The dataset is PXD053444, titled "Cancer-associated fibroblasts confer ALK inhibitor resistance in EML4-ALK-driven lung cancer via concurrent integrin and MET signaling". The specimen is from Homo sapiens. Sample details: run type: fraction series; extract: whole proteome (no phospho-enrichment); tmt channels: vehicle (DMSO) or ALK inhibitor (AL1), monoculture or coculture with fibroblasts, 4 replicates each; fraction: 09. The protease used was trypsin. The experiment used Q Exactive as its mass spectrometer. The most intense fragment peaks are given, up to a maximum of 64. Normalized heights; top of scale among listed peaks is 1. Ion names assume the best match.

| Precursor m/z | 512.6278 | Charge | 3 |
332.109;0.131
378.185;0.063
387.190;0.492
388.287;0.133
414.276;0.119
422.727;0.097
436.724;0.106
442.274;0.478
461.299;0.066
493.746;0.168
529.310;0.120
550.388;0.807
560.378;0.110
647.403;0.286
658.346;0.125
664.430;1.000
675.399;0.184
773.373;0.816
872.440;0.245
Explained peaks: 550.39 is y2; 664.43 is y3; 442.27 is b1; 658.35 is b3; 773.37 is b4; 387.19 is b4 2+; 872.44 is b5; 436.72 is b5 2+; 493.75 is b6 2+; 647.40 is y3-NH3; 378.19 is b4-H2O 2+; 414.28 is a1; 332.11 is internal SED
First choice: [+304.2071]-HSEDVNVK[+304.2071], 99%
Molecular formula: C54[13C]14H112N14[15N]4O21 | Mass error: +1.0 ppm | Share of listed intensity explained: 87% | Residues the ladder does not order: S2-E3, V7-K8